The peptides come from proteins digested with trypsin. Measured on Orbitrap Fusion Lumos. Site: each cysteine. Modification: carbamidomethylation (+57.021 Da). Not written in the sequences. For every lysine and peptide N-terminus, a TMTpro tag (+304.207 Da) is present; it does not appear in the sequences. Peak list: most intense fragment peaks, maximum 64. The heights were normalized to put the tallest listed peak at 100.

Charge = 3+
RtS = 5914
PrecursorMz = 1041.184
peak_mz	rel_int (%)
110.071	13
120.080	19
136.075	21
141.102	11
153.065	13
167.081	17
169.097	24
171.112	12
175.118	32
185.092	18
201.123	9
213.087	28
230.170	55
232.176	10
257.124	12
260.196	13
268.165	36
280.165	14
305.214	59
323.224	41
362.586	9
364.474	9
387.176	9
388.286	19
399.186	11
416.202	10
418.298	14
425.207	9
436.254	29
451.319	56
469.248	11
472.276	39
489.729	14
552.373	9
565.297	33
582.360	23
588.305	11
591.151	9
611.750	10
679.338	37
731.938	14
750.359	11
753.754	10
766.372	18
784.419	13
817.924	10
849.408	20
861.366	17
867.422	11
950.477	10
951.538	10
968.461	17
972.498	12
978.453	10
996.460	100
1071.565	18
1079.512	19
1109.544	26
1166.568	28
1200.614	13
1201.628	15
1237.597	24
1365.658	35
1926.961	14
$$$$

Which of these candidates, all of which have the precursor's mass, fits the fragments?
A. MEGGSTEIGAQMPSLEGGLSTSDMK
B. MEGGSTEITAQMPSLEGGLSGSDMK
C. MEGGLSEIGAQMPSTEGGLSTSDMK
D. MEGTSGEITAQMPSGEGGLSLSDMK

(A)

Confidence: 0.99
What each peak is:
int. GAQ 257.124
intact tag 305.214
b(1) 436.254
y(1) 451.319
b(2) 565.297
y(2) 582.360
b(4) 679.338
b(5) 766.372
y(4) 784.419
b(6)-18 849.408
b(6) 867.422
a(7) 968.461
y(6) 972.498
b(7)-18 978.453
b(7) 996.460
b(8) 1109.544
b(9) 1166.568
b(10) 1237.597
b(11) 1365.658